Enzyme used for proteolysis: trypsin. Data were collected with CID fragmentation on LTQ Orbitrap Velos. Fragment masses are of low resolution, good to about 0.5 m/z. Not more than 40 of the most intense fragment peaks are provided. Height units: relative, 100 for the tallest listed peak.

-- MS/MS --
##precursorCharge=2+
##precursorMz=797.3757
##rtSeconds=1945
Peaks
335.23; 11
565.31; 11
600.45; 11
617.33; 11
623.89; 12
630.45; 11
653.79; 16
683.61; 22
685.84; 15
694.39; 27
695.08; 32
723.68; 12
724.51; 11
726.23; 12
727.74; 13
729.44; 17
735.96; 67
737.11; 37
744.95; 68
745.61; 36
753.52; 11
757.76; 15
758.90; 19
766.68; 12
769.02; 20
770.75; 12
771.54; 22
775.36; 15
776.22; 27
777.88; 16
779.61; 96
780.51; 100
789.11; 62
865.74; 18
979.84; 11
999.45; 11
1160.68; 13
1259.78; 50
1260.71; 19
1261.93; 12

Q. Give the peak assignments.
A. 335.23 is y3 | 865.74 is y7 | 600.45 is b5 | 729.44 is b6 | 1160.68 is b9 | 1259.78 is b10 | 630.45 is b10^2 | 744.95 is b12^2 | 1260.71 is b10 isotope

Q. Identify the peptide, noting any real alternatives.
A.
1. ETIQQEKEC(pam)VQTS (99%)

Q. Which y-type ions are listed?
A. y3 and y7.

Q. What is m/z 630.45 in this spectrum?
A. That peak, m/z 630.45, is b10^2: the first 10 residues (ETIQQEKECV), charge 2+.